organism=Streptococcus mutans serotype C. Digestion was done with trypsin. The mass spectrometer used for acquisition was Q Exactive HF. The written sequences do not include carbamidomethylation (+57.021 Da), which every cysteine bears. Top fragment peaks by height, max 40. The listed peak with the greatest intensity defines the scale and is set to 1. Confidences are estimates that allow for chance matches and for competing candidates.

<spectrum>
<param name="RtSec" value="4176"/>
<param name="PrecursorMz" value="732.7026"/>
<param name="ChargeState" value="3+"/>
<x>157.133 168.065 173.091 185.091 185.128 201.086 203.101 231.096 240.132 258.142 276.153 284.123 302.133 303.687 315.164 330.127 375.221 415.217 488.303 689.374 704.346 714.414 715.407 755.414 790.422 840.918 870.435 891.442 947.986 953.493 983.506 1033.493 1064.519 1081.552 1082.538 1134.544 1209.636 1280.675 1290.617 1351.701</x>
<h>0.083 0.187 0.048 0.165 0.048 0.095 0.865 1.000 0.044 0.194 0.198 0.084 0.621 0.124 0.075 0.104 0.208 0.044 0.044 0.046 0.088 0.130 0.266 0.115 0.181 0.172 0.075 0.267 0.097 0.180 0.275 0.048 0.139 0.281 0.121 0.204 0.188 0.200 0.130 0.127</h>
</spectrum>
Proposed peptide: TEALTAEEAAKQYTNSLVEK 0.99
Theoretical neutral mass: 2195.0958 Da
Error: -4.5 ppm
Share of listed intensity explained: 78%
Cleavages seen: 14 of 19
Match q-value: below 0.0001
Protein: Aldehyde-alcohol dehydrogenase (adhE, A0AAX1K2M4)
Protein positions: 7-26
Observed mass: 2195.086 Da
Residues the ladder does not order: T1-E2, A6-E8, N15-S16, E19-K20
Peak annotations:
b2: 231.096
a2: 203.101
b3: 302.133
y9: 1081.552
y18 2+: 983.506
y16 2+: 891.442
y3: 375.221
y11: 1280.675
y2: 276.153
y2-H2O: 258.142
y10: 1209.636
y7: 790.422
y8: 953.493
y15 2+: 840.918
y9-NH3: 1064.519
y12: 1351.701
int. AEE: 330.127
y17 2+: 947.986
int. EA: 201.086
b3-H2O: 284.123
int. AL-CO: 157.133
int. NSL: 315.164
int. TA: 173.091
int. AL: 185.128
y6: 689.374
y4: 488.303
b4: 415.217